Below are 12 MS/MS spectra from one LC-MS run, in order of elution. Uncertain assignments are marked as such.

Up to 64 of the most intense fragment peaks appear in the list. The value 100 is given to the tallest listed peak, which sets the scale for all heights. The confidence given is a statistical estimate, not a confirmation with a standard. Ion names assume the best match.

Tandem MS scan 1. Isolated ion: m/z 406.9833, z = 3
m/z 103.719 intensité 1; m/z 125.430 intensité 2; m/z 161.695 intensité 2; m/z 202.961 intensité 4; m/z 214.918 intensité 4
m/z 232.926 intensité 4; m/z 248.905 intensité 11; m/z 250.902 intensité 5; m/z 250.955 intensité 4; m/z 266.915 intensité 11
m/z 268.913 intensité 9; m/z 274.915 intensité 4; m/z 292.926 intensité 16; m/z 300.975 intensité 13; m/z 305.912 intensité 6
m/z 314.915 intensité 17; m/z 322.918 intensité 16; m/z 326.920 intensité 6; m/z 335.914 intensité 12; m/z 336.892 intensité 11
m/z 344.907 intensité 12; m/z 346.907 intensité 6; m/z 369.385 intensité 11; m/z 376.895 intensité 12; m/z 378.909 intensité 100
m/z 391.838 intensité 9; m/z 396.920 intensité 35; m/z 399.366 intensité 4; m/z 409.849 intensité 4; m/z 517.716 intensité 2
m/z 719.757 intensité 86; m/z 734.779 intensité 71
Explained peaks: no assignments
Candidates: no confident match

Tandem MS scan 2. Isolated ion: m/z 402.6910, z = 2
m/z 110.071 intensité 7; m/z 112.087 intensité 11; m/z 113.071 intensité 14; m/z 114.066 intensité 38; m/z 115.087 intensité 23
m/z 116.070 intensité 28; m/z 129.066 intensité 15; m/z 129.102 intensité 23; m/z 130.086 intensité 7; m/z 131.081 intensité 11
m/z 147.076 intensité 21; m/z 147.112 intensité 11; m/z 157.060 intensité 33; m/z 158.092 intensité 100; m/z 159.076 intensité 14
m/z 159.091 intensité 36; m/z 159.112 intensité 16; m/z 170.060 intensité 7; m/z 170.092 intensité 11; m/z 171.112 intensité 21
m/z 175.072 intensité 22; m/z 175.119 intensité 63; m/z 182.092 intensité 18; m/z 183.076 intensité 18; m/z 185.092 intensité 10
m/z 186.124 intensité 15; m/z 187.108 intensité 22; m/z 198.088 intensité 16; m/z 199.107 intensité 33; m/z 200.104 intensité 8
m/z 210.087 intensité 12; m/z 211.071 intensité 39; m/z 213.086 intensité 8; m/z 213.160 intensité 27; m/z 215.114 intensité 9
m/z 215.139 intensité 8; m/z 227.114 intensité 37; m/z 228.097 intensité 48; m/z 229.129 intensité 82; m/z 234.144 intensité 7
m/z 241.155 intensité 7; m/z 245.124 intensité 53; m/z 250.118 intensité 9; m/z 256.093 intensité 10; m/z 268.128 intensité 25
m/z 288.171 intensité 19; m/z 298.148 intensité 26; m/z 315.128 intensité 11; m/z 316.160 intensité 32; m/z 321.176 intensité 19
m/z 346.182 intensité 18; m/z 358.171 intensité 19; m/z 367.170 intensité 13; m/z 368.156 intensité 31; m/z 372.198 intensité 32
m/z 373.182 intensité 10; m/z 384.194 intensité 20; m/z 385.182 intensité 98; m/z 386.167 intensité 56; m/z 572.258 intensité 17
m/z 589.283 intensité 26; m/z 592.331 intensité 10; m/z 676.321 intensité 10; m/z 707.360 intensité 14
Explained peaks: 112.09 (immonium R-NH3) | 158.09 (y1-NH3) | 159.09 (immonium W) | 175.12 (y1) | 198.09 (b2-H2O) | 215.11 (y2-NH3) | 346.18 (y4) | 572.26 (y6-NH3) | 589.28 (y6) | 676.32 (y7)
Candidates:
#1 QSWGGGGR, probability 0.70

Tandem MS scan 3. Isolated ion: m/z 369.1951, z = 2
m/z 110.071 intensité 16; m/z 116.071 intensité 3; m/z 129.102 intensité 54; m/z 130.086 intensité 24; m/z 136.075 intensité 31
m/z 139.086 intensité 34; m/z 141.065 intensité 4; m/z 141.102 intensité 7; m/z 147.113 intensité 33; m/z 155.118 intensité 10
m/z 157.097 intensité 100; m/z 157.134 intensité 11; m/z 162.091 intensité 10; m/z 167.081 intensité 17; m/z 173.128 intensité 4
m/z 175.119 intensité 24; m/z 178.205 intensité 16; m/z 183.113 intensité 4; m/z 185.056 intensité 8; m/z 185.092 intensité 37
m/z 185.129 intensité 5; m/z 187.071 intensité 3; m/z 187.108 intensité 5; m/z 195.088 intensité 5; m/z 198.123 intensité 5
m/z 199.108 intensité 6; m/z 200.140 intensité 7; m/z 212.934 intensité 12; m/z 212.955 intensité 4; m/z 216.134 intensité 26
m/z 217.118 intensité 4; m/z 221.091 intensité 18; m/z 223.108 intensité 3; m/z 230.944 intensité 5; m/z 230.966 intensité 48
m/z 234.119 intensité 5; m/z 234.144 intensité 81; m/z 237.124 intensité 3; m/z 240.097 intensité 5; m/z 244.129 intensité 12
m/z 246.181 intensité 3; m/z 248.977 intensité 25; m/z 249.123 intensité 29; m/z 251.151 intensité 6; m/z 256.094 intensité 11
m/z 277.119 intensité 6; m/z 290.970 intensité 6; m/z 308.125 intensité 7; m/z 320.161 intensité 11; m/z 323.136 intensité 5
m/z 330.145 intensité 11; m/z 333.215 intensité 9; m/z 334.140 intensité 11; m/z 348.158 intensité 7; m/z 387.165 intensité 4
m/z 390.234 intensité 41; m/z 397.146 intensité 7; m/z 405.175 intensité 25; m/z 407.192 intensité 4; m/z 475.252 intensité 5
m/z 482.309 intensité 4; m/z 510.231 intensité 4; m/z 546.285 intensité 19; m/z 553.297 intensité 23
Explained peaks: 129.10 (y1-H2O) | 130.09 (y1-NH3) | 147.11 (y1) | 216.13 (y2-H2O) | 217.12 (y2-NH3) | 234.14 (y2) | 249.12 (a2) | 277.12 (b2) | 333.22 (y3) | 334.14 (b3) | 387.17 (b4-H2O) | 405.18 (b4)
Candidates:
#1 EFGAVSK, probability 0.45

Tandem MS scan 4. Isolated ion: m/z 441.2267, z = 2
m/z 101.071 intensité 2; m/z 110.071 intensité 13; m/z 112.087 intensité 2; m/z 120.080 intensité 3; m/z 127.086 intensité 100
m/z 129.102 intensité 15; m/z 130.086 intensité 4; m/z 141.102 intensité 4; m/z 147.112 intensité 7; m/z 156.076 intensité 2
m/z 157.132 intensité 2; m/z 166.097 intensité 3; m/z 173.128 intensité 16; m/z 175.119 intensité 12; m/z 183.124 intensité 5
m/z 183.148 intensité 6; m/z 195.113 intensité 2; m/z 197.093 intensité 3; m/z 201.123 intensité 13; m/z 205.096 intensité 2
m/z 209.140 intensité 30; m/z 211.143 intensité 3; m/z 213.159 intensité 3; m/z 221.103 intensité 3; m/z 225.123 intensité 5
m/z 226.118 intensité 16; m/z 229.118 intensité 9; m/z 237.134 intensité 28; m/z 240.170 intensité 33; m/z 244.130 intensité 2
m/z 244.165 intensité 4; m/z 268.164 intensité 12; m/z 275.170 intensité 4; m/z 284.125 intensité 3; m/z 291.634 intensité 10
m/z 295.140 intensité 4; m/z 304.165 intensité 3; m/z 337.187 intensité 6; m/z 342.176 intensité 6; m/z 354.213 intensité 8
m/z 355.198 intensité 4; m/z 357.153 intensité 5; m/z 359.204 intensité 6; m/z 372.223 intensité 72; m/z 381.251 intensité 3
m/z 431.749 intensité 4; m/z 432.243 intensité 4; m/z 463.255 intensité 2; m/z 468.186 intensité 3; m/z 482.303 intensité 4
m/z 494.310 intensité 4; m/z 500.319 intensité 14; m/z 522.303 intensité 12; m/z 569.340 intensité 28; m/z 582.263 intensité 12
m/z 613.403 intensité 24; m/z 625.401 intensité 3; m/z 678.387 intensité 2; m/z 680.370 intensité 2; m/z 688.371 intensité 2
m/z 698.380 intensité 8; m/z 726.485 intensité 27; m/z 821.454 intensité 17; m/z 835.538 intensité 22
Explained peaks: no assignments
Candidates: none found

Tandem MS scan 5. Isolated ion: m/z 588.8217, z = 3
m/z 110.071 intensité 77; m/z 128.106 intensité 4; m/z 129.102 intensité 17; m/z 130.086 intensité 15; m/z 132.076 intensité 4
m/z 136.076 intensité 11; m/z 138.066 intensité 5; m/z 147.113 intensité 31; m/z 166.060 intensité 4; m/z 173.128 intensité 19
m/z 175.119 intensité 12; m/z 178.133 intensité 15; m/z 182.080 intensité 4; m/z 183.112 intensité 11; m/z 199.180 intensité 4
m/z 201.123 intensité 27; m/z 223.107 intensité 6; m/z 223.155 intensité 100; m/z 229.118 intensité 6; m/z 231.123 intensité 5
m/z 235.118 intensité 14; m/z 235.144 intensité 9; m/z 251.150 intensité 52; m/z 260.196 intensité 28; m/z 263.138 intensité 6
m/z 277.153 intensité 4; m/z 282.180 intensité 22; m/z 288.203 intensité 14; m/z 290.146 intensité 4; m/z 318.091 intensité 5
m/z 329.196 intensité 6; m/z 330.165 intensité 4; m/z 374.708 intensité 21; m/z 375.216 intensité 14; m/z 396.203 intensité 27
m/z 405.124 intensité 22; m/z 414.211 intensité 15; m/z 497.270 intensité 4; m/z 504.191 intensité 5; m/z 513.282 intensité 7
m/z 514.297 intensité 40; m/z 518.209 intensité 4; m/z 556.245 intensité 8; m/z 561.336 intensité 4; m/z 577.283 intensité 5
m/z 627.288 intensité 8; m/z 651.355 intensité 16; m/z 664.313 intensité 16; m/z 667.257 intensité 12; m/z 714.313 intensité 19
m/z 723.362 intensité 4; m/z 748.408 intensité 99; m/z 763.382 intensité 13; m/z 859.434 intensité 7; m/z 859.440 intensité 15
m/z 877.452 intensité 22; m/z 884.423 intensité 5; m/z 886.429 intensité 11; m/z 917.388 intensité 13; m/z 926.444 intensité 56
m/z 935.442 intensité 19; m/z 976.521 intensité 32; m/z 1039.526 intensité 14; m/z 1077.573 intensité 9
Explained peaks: no assignments
Candidates: none found
Seems to contain ions of: VTVEPHPELR (2+, m/z 588.82): 175.12 (y1) | 201.12 (b2) | 288.20 (y2) | 514.30 (y4) | 651.36 (y5) | 748.41 (y6) | 877.45 (y7) | 976.52 (y8) | 1077.57 (y9)

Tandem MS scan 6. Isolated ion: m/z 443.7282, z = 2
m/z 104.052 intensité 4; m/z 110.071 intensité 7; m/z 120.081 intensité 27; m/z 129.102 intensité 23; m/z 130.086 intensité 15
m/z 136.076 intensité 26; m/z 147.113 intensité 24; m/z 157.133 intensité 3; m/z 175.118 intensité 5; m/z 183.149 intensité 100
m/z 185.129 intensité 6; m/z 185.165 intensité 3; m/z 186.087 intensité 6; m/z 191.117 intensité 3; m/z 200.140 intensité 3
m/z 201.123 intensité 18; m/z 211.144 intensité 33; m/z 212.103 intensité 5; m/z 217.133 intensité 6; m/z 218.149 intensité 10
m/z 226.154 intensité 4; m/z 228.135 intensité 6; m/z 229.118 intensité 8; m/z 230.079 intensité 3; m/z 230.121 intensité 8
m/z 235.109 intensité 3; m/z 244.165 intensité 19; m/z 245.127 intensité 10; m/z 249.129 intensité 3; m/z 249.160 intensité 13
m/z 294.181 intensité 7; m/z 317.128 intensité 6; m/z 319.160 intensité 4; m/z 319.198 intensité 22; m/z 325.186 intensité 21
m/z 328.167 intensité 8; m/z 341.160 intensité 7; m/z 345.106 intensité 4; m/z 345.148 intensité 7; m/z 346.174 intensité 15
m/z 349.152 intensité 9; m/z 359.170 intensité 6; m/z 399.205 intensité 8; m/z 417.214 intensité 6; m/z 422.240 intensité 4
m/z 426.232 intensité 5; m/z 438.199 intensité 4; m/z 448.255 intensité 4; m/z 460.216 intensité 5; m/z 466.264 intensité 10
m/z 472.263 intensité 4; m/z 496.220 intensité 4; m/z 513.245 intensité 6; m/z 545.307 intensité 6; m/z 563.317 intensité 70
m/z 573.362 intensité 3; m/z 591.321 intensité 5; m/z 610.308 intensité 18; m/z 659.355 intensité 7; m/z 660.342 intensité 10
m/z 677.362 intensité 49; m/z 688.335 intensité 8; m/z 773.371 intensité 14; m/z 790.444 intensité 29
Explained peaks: no assignments
Candidates: no peptide assigned

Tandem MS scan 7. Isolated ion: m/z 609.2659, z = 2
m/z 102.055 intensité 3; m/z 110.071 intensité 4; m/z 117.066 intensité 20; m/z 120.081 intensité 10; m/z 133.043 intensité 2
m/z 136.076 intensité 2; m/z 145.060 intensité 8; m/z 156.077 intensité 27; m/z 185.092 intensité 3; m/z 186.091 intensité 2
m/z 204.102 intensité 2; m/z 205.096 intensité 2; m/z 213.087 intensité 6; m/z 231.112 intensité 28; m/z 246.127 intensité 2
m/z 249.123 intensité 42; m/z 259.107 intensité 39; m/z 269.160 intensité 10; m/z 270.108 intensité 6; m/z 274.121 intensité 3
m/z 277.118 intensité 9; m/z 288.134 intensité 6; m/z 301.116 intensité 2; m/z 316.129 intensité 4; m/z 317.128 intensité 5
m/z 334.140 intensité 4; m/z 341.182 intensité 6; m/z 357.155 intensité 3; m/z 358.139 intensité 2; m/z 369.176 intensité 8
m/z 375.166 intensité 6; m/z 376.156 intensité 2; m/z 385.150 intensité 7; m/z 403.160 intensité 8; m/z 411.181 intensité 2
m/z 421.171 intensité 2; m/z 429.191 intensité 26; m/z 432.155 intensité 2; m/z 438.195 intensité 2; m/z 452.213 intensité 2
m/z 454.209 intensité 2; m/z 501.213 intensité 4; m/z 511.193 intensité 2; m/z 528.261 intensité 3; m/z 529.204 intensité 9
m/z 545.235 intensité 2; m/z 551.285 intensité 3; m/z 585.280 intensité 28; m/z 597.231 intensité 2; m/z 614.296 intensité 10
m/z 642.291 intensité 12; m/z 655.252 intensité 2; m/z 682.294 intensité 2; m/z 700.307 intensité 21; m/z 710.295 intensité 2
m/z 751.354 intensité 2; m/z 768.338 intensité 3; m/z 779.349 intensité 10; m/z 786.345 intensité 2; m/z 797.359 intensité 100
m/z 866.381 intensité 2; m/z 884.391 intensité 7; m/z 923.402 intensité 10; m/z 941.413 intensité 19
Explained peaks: no assignments
Candidates: unknown

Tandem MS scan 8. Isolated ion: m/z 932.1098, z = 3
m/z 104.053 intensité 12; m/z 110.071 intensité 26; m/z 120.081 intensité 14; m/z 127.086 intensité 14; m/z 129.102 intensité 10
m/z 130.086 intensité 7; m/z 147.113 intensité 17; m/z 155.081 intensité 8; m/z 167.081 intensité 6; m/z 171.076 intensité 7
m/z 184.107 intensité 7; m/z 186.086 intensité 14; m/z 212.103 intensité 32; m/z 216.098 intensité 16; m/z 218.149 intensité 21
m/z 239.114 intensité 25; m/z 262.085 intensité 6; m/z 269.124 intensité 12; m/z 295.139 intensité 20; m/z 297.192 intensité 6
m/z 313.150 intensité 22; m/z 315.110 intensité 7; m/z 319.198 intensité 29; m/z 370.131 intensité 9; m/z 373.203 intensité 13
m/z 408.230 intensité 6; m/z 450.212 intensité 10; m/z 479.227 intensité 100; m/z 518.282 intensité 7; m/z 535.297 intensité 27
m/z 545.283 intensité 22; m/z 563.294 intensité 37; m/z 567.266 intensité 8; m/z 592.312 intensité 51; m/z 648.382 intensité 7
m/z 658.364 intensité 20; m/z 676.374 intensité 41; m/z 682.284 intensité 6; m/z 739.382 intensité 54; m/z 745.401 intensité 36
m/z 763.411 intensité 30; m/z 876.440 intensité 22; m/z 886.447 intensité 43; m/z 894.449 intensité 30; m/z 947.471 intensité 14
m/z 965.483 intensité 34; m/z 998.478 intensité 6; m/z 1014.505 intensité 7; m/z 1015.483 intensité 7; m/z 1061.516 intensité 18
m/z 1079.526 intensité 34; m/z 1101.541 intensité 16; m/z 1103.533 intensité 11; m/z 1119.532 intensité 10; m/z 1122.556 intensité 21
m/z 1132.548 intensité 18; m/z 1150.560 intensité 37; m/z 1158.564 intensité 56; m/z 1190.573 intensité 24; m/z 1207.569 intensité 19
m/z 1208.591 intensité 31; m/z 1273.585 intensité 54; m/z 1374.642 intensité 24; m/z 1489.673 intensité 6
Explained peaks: no assignments
Candidates: none found

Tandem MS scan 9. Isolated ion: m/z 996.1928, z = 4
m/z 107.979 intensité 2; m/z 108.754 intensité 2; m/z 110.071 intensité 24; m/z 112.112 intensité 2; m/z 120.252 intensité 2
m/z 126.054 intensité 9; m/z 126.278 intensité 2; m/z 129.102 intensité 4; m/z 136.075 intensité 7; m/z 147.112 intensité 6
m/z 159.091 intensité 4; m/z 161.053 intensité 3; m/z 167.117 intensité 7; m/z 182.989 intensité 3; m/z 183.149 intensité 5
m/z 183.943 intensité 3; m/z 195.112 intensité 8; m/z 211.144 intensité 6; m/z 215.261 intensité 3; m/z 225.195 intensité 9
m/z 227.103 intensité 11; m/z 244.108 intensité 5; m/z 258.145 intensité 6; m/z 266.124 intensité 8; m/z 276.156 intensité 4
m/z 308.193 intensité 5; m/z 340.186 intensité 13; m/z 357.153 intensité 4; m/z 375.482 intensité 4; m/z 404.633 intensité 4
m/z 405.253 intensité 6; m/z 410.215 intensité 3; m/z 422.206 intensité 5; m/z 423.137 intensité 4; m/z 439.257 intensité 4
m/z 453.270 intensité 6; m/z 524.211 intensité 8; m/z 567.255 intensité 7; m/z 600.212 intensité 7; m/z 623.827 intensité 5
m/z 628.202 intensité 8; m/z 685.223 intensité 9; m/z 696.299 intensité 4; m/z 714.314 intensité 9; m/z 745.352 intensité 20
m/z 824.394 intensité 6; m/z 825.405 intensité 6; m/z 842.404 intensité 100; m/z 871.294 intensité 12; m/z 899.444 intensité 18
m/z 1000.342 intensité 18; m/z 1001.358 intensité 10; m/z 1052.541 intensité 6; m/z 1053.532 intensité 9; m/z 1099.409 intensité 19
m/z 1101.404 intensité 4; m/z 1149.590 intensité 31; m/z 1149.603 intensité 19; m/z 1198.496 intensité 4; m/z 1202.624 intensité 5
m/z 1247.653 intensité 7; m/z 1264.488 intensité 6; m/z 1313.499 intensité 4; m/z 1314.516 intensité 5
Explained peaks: 110.07 (immonium H) | 129.10 (y1-H2O) | 147.11 (y1) | 159.09 (immonium W) | 167.12 (PP-CO internal) | 183.15 (LP-CO internal) | 195.11 (PP internal) | 211.14 (LP internal) | 244.11 (GW internal) | 258.15 (y2-H2O) | 266.12 (QH internal) | 276.16 (y2) | 308.19 (LPP internal) | 340.19 (ELP internal) | 524.21 (HQEE internal) | 567.26 (PPGWE internal) | 623.83 (y11 2+) | 628.20 (b5) | 685.22 (b6) | 696.30 (PPGWEE internal) | 745.35 (y6) | 824.39 (y7-H2O) | 842.40 (y7) | 871.29 (b7) | 1000.34 (b8) | 1052.54 (y9) | 1099.41 (b9) | 1149.59 (y10) | 1198.50 (b10) | 1313.50 (b11)
Candidates:
#1 DDMEHGWEVVDSNDSASQHQEELPPPPLPPGWEEK, probability 0.90
Formula: C173H249N45O62S
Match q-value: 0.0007
Order not shown by the fragments: D1-H5, S12-P24, P27-L28, P30-E33

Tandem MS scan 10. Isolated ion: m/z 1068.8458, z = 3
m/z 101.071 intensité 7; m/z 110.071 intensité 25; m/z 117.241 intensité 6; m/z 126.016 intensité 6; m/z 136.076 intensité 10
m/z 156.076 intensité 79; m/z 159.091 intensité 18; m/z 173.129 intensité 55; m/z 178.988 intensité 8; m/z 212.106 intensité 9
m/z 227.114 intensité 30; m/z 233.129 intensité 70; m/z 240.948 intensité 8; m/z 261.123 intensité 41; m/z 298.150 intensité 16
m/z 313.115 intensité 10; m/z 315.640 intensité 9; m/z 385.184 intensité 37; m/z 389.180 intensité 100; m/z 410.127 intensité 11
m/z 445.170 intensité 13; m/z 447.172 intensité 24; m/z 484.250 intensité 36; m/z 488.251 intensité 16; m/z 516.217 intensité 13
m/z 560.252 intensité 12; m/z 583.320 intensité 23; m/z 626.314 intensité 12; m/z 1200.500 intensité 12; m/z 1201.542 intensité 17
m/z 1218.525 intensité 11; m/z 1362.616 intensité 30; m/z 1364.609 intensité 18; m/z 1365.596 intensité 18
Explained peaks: no assignments
Candidates: no reliable match

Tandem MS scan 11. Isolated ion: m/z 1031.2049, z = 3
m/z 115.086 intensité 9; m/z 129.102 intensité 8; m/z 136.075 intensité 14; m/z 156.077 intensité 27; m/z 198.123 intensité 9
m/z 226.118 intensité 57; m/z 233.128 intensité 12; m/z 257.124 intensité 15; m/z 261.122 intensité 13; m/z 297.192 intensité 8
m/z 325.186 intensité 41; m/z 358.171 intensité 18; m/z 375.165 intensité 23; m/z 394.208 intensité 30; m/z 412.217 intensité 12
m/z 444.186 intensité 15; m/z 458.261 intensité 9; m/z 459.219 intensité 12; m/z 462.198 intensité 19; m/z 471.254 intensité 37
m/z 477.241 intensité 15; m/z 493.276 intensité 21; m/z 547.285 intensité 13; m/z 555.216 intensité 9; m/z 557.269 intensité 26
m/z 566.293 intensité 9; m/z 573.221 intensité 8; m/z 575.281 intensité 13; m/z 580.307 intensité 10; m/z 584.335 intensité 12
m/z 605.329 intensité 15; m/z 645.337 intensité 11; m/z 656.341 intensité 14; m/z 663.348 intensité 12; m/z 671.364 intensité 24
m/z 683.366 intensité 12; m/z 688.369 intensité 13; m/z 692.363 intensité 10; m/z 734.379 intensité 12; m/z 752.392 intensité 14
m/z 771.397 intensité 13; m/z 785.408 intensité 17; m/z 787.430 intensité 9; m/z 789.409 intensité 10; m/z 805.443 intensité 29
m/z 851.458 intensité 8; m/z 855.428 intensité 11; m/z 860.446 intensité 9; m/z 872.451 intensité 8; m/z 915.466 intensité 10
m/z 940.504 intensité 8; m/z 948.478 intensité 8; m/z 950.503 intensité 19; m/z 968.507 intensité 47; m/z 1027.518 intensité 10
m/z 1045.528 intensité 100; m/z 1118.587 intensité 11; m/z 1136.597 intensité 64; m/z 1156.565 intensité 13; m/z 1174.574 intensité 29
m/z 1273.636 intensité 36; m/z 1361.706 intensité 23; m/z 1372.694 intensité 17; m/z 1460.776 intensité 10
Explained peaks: no assignments
Candidates: no peptide assigned

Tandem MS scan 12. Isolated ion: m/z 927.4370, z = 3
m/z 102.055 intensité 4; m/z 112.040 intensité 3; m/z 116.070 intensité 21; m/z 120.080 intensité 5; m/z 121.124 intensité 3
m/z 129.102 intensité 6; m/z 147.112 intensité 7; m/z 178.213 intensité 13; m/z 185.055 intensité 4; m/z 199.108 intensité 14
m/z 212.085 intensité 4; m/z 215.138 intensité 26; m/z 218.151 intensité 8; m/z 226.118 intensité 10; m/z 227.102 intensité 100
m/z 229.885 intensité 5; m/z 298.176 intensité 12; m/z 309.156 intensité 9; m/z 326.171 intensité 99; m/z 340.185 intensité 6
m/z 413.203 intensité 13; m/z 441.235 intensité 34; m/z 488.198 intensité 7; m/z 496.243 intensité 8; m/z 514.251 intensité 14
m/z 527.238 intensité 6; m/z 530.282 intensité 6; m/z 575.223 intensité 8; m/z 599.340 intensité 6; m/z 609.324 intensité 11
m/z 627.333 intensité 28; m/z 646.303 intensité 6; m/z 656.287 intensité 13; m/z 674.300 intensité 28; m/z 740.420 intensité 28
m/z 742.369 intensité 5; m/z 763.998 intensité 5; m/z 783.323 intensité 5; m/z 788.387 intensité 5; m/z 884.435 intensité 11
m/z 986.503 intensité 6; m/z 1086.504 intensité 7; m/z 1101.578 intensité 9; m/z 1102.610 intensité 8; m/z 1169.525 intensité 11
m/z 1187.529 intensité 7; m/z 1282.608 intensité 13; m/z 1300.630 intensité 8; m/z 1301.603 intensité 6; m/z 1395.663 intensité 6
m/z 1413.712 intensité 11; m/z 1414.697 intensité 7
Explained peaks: no assignments
Candidates: no confident match

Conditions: The peptides come from proteins digested with trypsin. MS instrument: Orbitrap Fusion Lumos.